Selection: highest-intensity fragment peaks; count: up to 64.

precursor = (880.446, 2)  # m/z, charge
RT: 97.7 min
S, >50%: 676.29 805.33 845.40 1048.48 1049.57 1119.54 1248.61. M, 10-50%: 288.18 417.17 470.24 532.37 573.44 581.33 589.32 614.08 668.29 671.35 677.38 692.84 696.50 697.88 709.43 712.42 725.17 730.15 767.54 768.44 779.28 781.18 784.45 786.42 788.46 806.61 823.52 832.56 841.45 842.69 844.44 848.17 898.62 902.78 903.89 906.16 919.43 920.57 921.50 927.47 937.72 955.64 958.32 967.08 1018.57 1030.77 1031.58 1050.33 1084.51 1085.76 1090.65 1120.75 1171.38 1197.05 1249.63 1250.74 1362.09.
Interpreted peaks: 288.18 = y2; 417.17 = y3; 532.37 = y4; 589.32 = y5; 676.29 = y6; 677.38 = y6 13C; 712.42 = b7; 805.33 = y7; 845.40 = y15^2 or y8-17; 898.62 = b8; 955.64 = b9; 1048.48 = y9; 1049.57 = y9 13C; 1084.51 = b10; 1119.54 = y10; 1248.61 = y11; 1249.63 = y11 13C
Putative peptide: ALTLIEAWGESGDELR
Match confidence: near certain
Modified residues: none | Formula: C77H122N20O27 | Calculated mass: 1758.8788 Da | Backbone bonds with an ion: 10 of 15 | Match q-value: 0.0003 | Observed mass: 1758.877 Da | Order taken from the database: A1-I5, L15-R16

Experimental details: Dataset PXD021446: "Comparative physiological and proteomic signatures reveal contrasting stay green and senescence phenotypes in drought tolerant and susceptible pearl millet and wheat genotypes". Organisms in this study: Triticum aestivum and [Pennisetum] glaucum subsp. monodii. Experimental condition: extract: total protein, SDS-PAGE pre-fractionated, in-gel tryptic digest. Digested with trypsin. Acquired on LTQ Orbitrap Elite with CID. The fragment scans are low resolution (about ±0.5 m/z).